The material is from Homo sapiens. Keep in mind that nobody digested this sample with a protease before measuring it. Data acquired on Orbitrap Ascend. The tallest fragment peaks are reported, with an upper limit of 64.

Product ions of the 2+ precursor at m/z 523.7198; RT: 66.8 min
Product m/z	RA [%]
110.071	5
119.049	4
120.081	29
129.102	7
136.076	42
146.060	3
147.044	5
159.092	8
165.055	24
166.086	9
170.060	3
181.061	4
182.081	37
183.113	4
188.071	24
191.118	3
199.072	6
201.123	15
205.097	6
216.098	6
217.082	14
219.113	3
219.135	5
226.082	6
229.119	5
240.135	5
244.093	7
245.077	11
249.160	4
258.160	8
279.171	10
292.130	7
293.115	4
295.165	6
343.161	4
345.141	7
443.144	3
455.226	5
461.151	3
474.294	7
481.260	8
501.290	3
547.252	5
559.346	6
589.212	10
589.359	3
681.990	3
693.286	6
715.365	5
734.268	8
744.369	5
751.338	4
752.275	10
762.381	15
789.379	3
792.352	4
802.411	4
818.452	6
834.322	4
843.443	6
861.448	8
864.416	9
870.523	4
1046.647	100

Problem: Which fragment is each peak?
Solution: Imm-Y = 136.076, y1 = 182.081, a2 = 217.082, b2 = 245.077, b5 = 589.212, b6 = 752.275, b6-H2O = 734.268, internal SEQ = 345.141, y2 = 295.165, b4 = 461.151, b4-H2O = 443.144

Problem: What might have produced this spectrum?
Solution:
#1 DESEQYLY (98%)

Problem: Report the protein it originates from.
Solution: Kinesin-associated protein 3 (KIFAP3, Q92845), residues 693 to 700.

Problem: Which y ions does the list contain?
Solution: y1 and y2.